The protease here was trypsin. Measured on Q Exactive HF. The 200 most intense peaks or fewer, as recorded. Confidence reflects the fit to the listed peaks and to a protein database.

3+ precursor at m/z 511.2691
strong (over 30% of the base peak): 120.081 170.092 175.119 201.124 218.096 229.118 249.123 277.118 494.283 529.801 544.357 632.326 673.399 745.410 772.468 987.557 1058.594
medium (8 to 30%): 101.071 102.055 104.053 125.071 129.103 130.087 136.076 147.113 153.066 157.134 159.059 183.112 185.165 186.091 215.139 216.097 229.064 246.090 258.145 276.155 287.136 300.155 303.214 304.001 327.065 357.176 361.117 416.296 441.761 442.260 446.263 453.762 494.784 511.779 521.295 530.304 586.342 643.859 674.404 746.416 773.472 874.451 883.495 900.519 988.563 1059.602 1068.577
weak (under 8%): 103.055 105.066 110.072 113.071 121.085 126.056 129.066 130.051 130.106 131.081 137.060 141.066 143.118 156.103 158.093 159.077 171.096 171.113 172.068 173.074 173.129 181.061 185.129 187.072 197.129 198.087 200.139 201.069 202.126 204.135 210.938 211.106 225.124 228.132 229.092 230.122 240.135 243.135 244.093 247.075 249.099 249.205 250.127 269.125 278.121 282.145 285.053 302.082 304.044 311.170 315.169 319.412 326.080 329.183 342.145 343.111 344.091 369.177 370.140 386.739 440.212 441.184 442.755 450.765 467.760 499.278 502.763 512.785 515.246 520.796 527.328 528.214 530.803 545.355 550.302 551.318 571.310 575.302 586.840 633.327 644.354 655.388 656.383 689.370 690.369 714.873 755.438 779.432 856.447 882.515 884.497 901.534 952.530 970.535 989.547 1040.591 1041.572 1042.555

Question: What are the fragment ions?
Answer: 673.399 is y(5) | 201.124 is int DI-CO | 772.468 is y(6) | 987.557 is y(8) | 1058.594 is y(9) | 529.801 is y(9)^2 | 175.119 is y(1) | 229.118 is int DI | 494.283 is y(8)^2 | 218.096 is a(2) | 544.357 is y(4) | 246.090 is b(2) | 900.519 is y(7) | 216.097 is int SQ | 773.472 is y(6) 13C | 988.563 is y(8) 13C | 1059.602 is y(9) 13C | 101.071 is imm. Q | 300.155 is int DIA | 674.404 is y(5) 13C | 229.064 is b(2)-NH3 | 530.304 is y(9)^2 13C | 416.296 is y(3) | 303.214 is y(2) | 361.117 is b(3) | 104.053 is imm. M | 643.859 is y(11)^2 | 494.784 is y(8)^2 13C | 357.176 is int QVE | 883.495 is y(7)-NH3 | 102.055 is imm. E | 157.134 is int IA-CO | 586.342 is y(10)^2 | 287.136 is int ASQ | 441.761 is y(7)-H2O^2 | 521.295 is y(9)-H2O^2 13C | 520.796 is y(9)-H2O^2 | 159.077 is int AS | 655.388 is y(5)-H2O | 185.129 is int IA | 247.075 is int MD | 970.535 is y(8)-NH3 | 202.126 is int DI-CO 13C | 1040.591 is y(9)-H2O | 344.091 is b(3)-NH3 | 158.093 is y(1)-NH3 | 528.214 is b(5)-NH3 | 200.139 is y(3)-NH3^2 | 755.438 is y(6)-NH3 | 545.355 is y(4) 13C | 1041.572 is y(9)-NH3 | 882.515 is y(7)-H2O | 386.739 is y(6)^2 | 586.840 is y(10)^2 13C | 450.765 is y(7)^2 | 141.066 is int AS-H2O | 527.328 is y(4)-NH3 | 884.497 is y(7)-NH3 13C | 230.122 is int DI 13C | 269.125 is int ASQ-H2O | 315.169 is int SQV | 530.803 is y(9)^2 13C2 | 198.087 is int SQ-H2O | 131.081 is int AS-CO

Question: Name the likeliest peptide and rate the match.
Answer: NMDIASQVEQIKR
Est. probability: 0.99
Could also be: none close

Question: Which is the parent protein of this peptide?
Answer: Inosine-5'-monophosphate dehydrogenase (guaB, A0AAI8ML05), residues 72 to 84.